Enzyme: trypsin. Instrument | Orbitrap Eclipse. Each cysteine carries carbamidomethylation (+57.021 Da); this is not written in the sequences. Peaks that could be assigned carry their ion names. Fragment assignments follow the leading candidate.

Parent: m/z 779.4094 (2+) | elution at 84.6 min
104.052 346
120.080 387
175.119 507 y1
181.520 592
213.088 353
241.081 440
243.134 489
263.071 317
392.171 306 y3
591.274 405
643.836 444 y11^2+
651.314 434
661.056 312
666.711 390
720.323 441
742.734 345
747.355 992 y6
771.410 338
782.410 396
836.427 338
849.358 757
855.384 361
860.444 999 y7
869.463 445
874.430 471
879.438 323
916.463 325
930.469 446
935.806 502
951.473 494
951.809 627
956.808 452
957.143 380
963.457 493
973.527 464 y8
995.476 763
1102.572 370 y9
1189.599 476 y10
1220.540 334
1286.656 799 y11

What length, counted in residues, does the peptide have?
Residue count: 14.

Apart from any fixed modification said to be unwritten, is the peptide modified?
No modifications to list.

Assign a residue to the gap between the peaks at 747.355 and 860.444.
Subtraction gives 113.089, which matches the residue mass of leucine or isoleucine (L/I) (113.084).

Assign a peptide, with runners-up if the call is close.
ALSPSELLQQVCGR
Confidence in the match: 0.99

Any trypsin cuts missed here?
None were missed.

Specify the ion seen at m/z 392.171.
mz=392.171; ion=y3; description=the last 3 residues (CGR), charge 1+

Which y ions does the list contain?
y1, y3, y6, y7, y8, y9, y10 and y11.

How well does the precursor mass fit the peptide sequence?
The deviation from the calculated m/z of 779.4063 is +4.0 ppm.